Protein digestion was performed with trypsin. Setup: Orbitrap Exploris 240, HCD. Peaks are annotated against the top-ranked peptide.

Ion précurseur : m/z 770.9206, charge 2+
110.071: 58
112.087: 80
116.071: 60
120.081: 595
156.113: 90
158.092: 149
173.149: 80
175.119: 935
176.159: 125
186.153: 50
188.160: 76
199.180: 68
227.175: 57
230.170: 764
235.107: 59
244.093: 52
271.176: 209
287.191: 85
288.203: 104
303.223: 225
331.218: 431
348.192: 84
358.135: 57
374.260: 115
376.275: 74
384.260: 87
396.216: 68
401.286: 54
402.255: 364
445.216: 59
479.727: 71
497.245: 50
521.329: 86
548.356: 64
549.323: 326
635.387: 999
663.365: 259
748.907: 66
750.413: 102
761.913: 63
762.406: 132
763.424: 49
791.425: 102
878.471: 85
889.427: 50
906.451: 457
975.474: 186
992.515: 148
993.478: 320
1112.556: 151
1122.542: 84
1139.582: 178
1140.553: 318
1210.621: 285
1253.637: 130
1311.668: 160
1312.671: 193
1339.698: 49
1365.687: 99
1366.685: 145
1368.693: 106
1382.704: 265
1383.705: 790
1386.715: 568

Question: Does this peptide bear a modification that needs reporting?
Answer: Yes - a TMT 6/10/11-plex tag on the N-terminus.

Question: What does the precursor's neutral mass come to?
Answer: Subtract 1.00728 from the m/z and multiply the result by 2: 1539.827 Da.

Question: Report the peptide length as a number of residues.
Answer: Peptide length = 11 residues.

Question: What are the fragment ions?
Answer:
175.12	y1 +R
288.20	y2 +L
401.29	y3 +L
548.36	y4 +F
635.39	y5 +S
750.41	y6 +D
878.47	y7 +Q
992.52	y8 +N
1139.58	y9 +F
1210.62	y10 +A
331.22	b1 +[TMT6plex]-T
402.26	b2 +A
549.32	b3 +F
663.37	b4 +N
791.43	b5 +Q
906.45	b6 +D
993.48	b7 +S
1140.55	b8 +F
1253.64	b9 +L
158.09	y1-NH3
271.18	y2-NH3
384.26	y3-NH3
889.43	b6-NH3
975.47	b7-H2O
1122.54	b8-H2O
303.22	a1
374.26	a2
521.33	a3
1112.56	a8
761.91	parent-H2O++
762.41	parent-NH3++
199.18	int. LL-CO
227.18	int. LL
235.11	int. SF
244.09	int. QD
348.19	int. SFL
358.14	int. NQD
112.09	imm R-NH3
120.08	imm F
230.17	cleaved tag

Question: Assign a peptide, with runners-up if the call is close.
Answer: [TMT6plex]-TAFNQDSFLLR (99%)